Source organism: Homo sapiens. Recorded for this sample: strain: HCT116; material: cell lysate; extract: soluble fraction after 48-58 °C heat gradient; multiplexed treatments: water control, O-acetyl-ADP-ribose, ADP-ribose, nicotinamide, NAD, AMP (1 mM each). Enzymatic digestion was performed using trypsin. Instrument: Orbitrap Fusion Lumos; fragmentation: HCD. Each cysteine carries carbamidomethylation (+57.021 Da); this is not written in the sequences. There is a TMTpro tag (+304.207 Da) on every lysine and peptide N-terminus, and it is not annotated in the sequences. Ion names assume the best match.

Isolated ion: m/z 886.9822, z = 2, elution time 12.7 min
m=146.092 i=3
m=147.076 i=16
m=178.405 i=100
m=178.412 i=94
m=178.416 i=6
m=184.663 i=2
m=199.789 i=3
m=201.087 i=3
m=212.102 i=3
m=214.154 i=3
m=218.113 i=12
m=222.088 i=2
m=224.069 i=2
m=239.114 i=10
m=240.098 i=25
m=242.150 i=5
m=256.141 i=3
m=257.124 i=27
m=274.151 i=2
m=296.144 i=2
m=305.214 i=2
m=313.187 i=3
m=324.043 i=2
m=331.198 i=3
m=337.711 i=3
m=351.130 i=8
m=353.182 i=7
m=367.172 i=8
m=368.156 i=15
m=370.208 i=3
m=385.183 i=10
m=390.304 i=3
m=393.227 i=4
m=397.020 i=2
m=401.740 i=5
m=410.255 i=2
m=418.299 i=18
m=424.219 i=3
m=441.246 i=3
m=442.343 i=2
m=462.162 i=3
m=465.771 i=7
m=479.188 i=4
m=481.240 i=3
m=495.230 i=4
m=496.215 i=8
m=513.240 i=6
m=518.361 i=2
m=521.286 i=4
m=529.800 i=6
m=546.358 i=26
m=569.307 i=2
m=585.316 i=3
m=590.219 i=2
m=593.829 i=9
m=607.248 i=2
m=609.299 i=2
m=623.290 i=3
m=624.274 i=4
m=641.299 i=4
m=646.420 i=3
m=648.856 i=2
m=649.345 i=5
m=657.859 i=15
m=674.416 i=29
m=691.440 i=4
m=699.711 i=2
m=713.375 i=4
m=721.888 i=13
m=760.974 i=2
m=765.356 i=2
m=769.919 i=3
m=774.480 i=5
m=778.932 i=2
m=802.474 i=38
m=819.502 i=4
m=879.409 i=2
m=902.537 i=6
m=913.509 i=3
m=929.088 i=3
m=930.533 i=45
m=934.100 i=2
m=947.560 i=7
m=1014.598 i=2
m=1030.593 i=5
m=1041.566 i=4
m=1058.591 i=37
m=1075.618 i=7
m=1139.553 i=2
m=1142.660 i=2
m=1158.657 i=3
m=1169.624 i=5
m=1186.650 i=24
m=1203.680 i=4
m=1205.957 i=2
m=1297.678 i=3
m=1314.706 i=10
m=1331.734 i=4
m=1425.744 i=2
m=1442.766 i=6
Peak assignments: y(1) (147.076) | y(2) (218.113) | y(3) (331.198) | b(1) (418.299) | b(2) (546.358) | b(3) (674.416) | b(4) (802.474) | b(5) (930.533) | b(6) (1058.591) | b(7) (1186.650) | b(8) (1314.706) | b(9) (1442.766) | y(2)-NH3 (201.087) | y(3)-H2O (313.187) | y(4)-H2O (441.246) | b(5)-NH3 (913.509) | b(6)-NH3 (1041.566) | b(7)-NH3 (1169.624) | b(8)-NH3 (1297.678) | b(9)-NH3 (1425.744) | a(1) (390.304) | a(2) (518.361) | a(3) (646.420) | a(4) (774.480) | a(5) (902.537) | a(6) (1030.593) | a(7) (1158.657) | int QQL (370.208) | int QQQ (385.183) | int QQQQ (513.240) | cleaved tag (305.214)
Peptide call: LQQQQQQQQLAQ (0.99)
PTMs: only the fixed ones; Calculated mass: 1771.9501 Da; Matched intensity: 40%; Bonds covered: 11 of 11; From protein: GRB10-interacting GYF protein 2 (GIGYF2, Q6Y7W6); Residues: 909-920; Protein's organism: Homo sapiens; Observed mass: 1771.950 Da; Specificity: one end was not made by the enzyme; Order not fixed by the main ion series: none